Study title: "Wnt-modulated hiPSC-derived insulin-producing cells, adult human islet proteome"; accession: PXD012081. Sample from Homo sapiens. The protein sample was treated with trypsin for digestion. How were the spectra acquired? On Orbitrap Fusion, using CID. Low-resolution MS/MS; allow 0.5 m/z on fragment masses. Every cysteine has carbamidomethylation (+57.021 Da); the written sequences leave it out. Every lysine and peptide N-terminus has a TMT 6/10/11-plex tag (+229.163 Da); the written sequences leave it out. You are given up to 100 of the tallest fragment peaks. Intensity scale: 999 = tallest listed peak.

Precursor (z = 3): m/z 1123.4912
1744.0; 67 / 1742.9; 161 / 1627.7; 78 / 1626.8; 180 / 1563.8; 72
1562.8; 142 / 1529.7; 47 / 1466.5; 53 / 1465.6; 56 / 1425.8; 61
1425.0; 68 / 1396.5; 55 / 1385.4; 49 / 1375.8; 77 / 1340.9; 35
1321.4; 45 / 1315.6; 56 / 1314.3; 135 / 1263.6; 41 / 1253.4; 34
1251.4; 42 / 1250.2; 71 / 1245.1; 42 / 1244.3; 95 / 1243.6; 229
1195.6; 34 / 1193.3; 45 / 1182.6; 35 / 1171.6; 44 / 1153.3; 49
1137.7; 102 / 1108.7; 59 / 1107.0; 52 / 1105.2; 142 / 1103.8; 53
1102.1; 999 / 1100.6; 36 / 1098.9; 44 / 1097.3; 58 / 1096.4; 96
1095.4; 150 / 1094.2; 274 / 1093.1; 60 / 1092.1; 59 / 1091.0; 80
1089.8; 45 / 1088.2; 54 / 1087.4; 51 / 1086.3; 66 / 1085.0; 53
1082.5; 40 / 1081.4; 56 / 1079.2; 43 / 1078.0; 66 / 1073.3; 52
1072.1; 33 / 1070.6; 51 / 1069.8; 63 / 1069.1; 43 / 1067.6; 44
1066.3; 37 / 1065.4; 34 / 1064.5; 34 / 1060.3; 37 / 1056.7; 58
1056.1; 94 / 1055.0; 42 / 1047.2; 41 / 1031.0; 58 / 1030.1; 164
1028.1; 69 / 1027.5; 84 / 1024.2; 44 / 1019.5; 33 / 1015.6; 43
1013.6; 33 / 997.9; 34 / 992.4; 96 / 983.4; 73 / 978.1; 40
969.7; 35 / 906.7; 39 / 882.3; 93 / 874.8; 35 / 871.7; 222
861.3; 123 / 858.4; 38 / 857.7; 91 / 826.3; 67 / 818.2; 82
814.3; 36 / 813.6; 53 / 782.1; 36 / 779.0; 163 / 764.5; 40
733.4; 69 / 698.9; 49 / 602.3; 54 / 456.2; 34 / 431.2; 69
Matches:
1. TRDGSDYEGWCWPGSAGYPDFTNPTM[Oxidation]R 0.99
Molecular formula: C144[13C]4H207N38[15N]O48S2
Intensity explained: 28%
Neutral mass: 3367.452 Da
Order not shown by the fragments: T1-D3, G4-D6, Y7-W10, P13-S15, G17-Y18, P19-D20, F21-N23, P24-R27
Peak identities: 882.3: y7 | 1094.2: y9 | 1314.3: y11 | 1385.4: y12 | 1626.8: y15 | 602.3: b3 | 861.3: b6 | 1396.5: b10 | 779.0: b11^2+ | 1742.9: b12 | 871.7: b12^2+ | 992.4: b15^2+ | 1137.7: b18^2+ | 1244.3: b20^2+ | 1425.0: b23^2+ | 1095.4: y9 isotope | 1627.7: y15 isotope | 1744.0: b12 isotope